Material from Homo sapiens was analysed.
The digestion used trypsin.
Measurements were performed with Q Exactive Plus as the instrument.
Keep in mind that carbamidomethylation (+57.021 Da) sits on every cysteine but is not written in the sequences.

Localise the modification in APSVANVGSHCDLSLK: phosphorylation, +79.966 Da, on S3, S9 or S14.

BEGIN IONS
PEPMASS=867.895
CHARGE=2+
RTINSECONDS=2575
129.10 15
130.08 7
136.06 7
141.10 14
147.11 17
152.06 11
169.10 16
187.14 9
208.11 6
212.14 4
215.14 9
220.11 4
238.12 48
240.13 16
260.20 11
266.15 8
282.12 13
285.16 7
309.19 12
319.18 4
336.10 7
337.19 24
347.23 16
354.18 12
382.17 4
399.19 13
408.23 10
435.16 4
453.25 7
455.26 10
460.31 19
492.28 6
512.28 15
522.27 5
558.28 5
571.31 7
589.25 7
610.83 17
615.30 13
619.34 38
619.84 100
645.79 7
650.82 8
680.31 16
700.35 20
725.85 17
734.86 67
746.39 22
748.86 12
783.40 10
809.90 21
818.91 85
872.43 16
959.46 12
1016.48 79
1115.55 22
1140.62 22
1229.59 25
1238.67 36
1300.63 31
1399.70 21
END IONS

It is S3, and not S9, that fits y9 at 1016.48, y11 at 1229.59 and y12 at 1300.63. When tested against y9 at 1016.48, y11 at 1229.59 and y12 at 1300.63, the placement at S3 holds and the placement at S14 does not. It sits on S3: APS[+79.9663]VANVGSHCDLSLK.

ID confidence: near certain
Fragment matches: 147.11: y1 | 260.20: y2 | 347.23: y3 | 460.31: y4 | 872.43: y7 | 959.46: y8 | 1016.48: y9 | 1115.55: y10 | 558.28: y10++ | 1229.59: y11 | 615.30: y11++ | 1300.63: y12 | 650.82: y12++ | 1399.70: y13 | 700.35: y13++ | 169.10: b2 | 336.10: b3 | 435.16: b4 | 129.10: y1-H2O | 130.08: y1-NH3 | 734.86: y14-H3PO4++ | 238.12: b3-H3PO4 | 337.19: b4-H3PO4 | 408.23: b5-H3PO4 | 522.27: b6-H3PO4 | 589.25: b12-H3PO4++ | 645.79: b13-H3PO4++ | 141.10: a2 | 818.91: p-H3PO4++ | 285.16: int VAN